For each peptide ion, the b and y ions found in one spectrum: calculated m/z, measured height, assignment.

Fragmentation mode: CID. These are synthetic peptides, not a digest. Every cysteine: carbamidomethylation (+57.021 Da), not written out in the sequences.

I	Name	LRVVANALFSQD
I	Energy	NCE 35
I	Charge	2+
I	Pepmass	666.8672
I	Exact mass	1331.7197
mz	rel_int	annotation
262.103	91	y2
349.135	182	y3
362.727	45	b7++
468.329	136	b4
492.803	136	b9++
496.204	227	y4
536.319	136	b10++
539.366	91	b5
600.348	1000	b11++
609.288	227	y5
610.325	182	y11++
653.409	136	b6
724.446	136	b7
794.368	45	y7
837.531	500	b8
865.405	91	y8
984.599	727	b9
1071.631	182	b10
$$$$

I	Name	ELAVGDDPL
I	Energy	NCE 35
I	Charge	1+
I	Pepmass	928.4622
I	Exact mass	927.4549
mz	rel_int	annotation
314.171	20	b3
344.182	30	y3
413.239	80	b4
459.209	20	y4
470.261	70	b5
516.230	120	y5
585.288	80	b6
615.298	1000	y6
686.336	320	y7
700.315	750	b7
797.368	80	b8
799.420	50	y8
$$$$

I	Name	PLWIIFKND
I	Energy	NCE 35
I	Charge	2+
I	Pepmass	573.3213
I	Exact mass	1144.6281
mz	rel_int	annotation
211.144	109	b2
248.088	43	y2
376.183	109	y3
397.223	391	b3
449.781	478	b7++
468.253	43	y7++
506.803	1000	b8++
510.307	304	b4
523.251	565	y4
524.795	348	y8++
623.392	239	b5
636.335	500	y5
749.419	304	y6
770.460	152	b6
898.555	326	b7
935.499	565	y7
1048.583	65	y8
$$$$

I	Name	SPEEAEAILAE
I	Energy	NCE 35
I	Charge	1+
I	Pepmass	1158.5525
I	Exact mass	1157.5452
mz	rel_int	annotation
443.177	20	b4
514.214	40	b5
643.257	40	b6
645.345	10	y6
714.294	240	b7
827.378	740	b8
940.462	870	b9
1011.499	1000	b10
$$$$

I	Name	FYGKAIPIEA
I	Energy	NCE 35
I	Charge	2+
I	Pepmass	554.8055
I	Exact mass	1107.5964
mz	rel_int	annotation
219.098	70	y2
284.150	20	b5++
311.139	90	b2
340.692	20	b6++
389.218	40	b7++
429.234	910	y4
445.760	50	b8++
496.255	240	b4
510.282	930	b9++
542.318	30	y5
567.293	20	b5
680.377	1000	b6
777.429	10	b7
798.472	250	y8
890.513	270	b8
$$$$

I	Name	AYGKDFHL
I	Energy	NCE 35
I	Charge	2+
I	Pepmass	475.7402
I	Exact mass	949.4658
mz	rel_int	annotation
235.108	230	b2
268.129	20	b5++
269.161	80	y2
292.129	50	b3
330.179	20	y5++
358.690	410	y6++
410.193	970	b7++
416.229	600	y3
420.224	270	b4
440.222	320	y7++
531.256	160	y4
535.251	620	b5
659.351	60	y5
682.320	70	b6
716.373	1000	y6
819.378	90	b7
879.436	20	y7
$$$$

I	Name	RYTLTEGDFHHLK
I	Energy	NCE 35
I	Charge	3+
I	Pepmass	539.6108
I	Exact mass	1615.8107
mz	rel_int	annotation
260.197	150	y2
267.655	80	b4++
318.179	40	b5++
320.172	30	b2
341.195	580	y5++
382.701	20	b6++
397.256	310	y3
398.709	120	y6++
411.211	20	b7++
421.219	150	b3
427.219	700	y7++
468.725	30	b8++
491.741	120	y8++
534.303	280	b4
598.807	10	y10++
610.788	210	b10++
635.351	310	b5
649.330	10	y11++
679.318	1000	b11++
681.383	210	y5
730.862	40	y12++
735.860	580	b12++
764.394	460	b6
796.410	130	y6
821.415	70	b7
853.432	360	y7
936.442	500	b8
982.474	110	y8
1083.510	160	b9
1220.569	100	b10
$$$$

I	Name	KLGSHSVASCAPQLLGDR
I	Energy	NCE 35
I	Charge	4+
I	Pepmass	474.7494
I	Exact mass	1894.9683
mz	rel_int	annotation
175.119	10	y1
230.629	40	y4++
287.171	30	y5++
290.146	10	y2
343.171	20	b10+++
347.167	620	y3
355.203	20	b7++
366.850	50	b11+++
399.727	360	y7++
441.887	280	b13+++
460.251	340	y4
479.582	190	b14+++
504.253	60	y14+++
514.253	80	b10++
517.277	770	b15+++
536.284	30	b16+++
549.772	1000	b11++
573.336	230	y5
574.626	70	b17+++
598.298	20	b12++
662.327	530	b13++
701.394	30	y6
718.869	460	b14++
798.447	50	y7
799.391	30	y15++
$$$$

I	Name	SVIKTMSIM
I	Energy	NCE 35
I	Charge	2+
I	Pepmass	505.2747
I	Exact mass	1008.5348
mz	rel_int	annotation
150.058	160	y1
187.108	130	b2
263.142	90	y2
265.171	20	b5++
300.192	80	b3
350.174	100	y3
374.207	20	b7++
412.224	160	y7++
428.287	120	b4
430.749	70	b8++
481.215	40	y4
529.334	30	b5
582.263	50	y5
660.375	200	b6
710.358	240	y6
747.407	180	b7
823.442	950	y7
860.491	1000	b8
$$$$

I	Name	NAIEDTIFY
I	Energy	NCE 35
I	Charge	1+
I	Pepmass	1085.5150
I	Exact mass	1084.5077
mz	rel_int	annotation
428.214	41	b4
543.241	102	b5
644.289	265	b6
658.308	20	y5
757.373	1000	b7
787.351	51	y6
900.435	20	y7
904.441	816	b8
$$$$

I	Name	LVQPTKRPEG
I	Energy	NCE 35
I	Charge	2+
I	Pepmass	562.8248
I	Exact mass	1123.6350
mz	rel_int	annotation
213.160	74	b2
302.135	32	y3
341.218	105	b3
392.719	53	y7++
456.749	84	y8++
458.236	53	y4
460.787	11	b8++
506.283	74	y9++
525.309	95	b9++
539.319	53	b5
586.331	32	y5
667.414	21	b6
687.378	32	y6
784.431	1000	y7
823.515	53	b7
912.490	116	y8
$$$$